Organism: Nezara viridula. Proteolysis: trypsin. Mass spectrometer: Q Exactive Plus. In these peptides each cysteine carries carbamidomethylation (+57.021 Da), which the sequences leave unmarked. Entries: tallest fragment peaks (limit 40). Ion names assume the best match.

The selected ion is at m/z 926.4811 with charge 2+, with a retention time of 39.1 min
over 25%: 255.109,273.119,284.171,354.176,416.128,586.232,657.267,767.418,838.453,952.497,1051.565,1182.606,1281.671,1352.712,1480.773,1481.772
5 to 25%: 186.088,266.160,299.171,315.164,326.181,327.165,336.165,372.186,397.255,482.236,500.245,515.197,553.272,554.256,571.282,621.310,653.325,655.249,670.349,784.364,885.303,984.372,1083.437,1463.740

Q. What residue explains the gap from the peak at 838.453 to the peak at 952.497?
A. The step is 114.044; asparagine (N) has residue mass 114.043 and matches it.

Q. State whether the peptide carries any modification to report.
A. None to report.

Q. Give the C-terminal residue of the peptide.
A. Lysine (K).

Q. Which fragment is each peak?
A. [(284.171, "y2+"), (397.255, "y3+"), (767.418, "y6+"), (838.453, "y7+"), (952.497, "y8+"), (1051.565, "y9+"), (1281.671, "y11+"), (1352.712, "y12+"), (1480.773, "y13+"), (186.088, "b2+"), (273.119, "b3+"), (372.186, "b4+"), (500.245, "b5+"), (571.282, "b6+"), (670.349, "b7+"), (266.160, "y2-H2O+"), (1463.740, "y13-NH3+"), (255.109, "b3-H2O+"), (354.176, "b4-H2O+"), (482.236, "b5-H2O+"), (553.272, "b6-H2O+"), (554.256, "b6-NH3+"), (653.325, "b7-NH3+"), (784.364, "b8-NH3+"), (299.171, "internal VQA"), (315.164, "internal SVQ"), (621.310, "internal PSWIH"), (1481.772, "y13+ M+1")]

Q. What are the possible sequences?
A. ANSVQAVMVNAPSWIHK
Confidence in the match: 0.99

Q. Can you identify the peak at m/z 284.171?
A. For m/z 284.171, the assignment is y2+: the last 2 residues (HK), charge 1+.

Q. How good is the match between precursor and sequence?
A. theoretical_mz=926.4803; error=+0.8 ppm.

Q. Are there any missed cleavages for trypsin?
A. No missed cleavages.

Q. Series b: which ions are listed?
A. b2, b3, b4, b5, b6 and b7.